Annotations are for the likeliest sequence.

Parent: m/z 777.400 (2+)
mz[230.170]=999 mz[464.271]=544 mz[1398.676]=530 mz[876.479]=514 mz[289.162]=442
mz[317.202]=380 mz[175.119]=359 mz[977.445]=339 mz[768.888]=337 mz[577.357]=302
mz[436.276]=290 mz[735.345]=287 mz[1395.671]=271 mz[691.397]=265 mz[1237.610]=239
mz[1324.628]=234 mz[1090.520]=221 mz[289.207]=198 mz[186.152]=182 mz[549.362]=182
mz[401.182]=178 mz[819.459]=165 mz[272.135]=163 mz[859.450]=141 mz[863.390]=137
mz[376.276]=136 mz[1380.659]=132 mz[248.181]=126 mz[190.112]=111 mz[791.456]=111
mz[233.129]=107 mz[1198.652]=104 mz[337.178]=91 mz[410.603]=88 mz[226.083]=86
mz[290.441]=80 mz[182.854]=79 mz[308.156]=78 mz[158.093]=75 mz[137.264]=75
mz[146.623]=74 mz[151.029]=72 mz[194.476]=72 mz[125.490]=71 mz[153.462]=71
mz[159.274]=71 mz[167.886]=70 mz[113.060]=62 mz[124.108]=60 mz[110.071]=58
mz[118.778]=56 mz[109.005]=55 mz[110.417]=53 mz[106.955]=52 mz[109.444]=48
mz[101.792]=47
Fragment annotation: 175.119 (y1); 289.162 (y2); 735.345 (y6); 977.445 (y8); 1090.520 (y9); 1237.610 (y10); 317.202 (b1); 464.271 (b2); 577.357 (b3); 691.397 (b4); 819.459 (b5); 876.479 (b6); 158.093 (y1-NH3); 272.135 (y2-NH3); 401.182 (y3-NH3); 859.450 (b6-NH3); 289.207 (a1); 436.276 (a2); 549.362 (a3); 768.888 (parent-NH3++); 230.170 (whole tag)
Assignment: [+229.1629]-SFINQGPYENR - very strong, 99%
Monoisotopic mass: 1552.7837 Da
Cleavages seen: 8 of 10
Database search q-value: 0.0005
Neutral mass: 1552.785 Da

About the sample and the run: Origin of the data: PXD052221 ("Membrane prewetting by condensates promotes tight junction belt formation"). Biological source: Canis lupus familiaris. Experimental condition: strain: MDCK-II. Proteolysis was carried out with trypsin. Instrument | Orbitrap Fusion Lumos.